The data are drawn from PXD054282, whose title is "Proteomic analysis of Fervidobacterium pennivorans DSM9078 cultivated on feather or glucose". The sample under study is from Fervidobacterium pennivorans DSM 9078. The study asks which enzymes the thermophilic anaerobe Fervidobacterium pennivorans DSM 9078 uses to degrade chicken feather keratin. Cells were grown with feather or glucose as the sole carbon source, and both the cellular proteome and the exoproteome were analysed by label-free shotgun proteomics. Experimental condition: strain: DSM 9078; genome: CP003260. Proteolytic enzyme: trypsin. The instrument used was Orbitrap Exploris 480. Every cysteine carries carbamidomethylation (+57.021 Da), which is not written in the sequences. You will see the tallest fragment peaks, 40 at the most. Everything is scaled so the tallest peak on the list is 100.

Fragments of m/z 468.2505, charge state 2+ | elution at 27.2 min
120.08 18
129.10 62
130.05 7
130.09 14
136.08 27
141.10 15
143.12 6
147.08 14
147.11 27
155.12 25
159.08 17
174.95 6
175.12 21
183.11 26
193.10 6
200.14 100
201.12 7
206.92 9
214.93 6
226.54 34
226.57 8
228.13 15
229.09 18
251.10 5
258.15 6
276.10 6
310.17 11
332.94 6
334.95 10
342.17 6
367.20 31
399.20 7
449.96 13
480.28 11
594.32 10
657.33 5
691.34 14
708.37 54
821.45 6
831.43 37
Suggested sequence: NINNIGYK [99%]
Modifications: none; Elemental formula: C41H66N12O13; Monoisotopic mass: 934.4872 Da; Precursor mass error: -0.8 ppm; Bond coverage: 7 of 7; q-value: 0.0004; Species: Fervidobacterium pennivorans
Fragment ions:
120.08 18 (unknown)
129.10 62 (y1-H2O)
130.05 7 (unknown)
130.09 14 (y1-NH3)
136.08 27 (imm(Y))
141.10 15 (unknown)
143.12 6 (unknown)
147.08 14 (unknown)
147.11 27 (y1)
155.12 25 (unknown)
159.08 17 (unknown)
174.95 6 (unknown)
175.12 21 (unknown)
183.11 26 (unknown)
193.10 6 (unknown)
200.14 100 (a2)
201.12 7 (unknown)
206.92 9 (unknown)
214.93 6 (unknown)
226.54 34 (unknown)
226.57 8 (unknown)
228.13 15 (b2)
229.09 18 (internal-NN)
251.10 5 (unknown)
258.15 6 (unknown)
276.10 6 (unknown)
310.17 11 (y2)
332.94 6 (unknown)
334.95 10 (unknown)
342.17 6 (b3)
367.20 31 (y3)
399.20 7 (internal-NNIG)
449.96 13 (unknown)
480.28 11 (y4)
594.32 10 (y5)
657.33 5 (unknown)
691.34 14 (y6-NH3)
708.37 54 (y6)
821.45 6 (y7)
831.43 37 (unknown)